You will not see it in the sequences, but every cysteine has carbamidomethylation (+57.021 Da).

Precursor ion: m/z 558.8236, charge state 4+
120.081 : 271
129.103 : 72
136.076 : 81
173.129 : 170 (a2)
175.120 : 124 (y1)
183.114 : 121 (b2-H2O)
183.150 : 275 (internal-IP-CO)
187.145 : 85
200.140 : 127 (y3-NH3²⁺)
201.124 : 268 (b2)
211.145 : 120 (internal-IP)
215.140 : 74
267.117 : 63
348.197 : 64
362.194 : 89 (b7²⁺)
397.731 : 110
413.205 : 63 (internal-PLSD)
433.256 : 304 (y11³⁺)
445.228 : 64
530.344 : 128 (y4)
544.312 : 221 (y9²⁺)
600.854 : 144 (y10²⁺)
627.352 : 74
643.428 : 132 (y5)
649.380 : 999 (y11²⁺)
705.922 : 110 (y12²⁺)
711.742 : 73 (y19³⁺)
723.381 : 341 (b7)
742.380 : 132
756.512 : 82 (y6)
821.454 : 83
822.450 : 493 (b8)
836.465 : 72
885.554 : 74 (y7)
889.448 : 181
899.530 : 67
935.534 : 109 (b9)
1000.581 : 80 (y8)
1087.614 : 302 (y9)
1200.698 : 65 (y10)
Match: VTTVHNAVIPLSDELLNLKR 99%
Formula: C99H170N28O30
Monoisotopic mass: 2231.2638 Da
Mass error: +0.7 ppm
Intensity explained: 77%
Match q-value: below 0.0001
Observed mass: 2231.265 Da
Order taken from the database: T3-A7, N17-K19

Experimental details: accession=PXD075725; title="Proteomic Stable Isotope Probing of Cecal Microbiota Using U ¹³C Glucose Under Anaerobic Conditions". The sample: organism: mouse cecal microbiota; treatment: 100% U-13C glucose labelling; medium: deoxygenated M9 medium with 0.3 g/L sodium thioglycolate; setting: anaerobic incubation. For digestion, trypsin was used. Spectra from Orbitrap Fusion Lumos, fragmentation method HCD.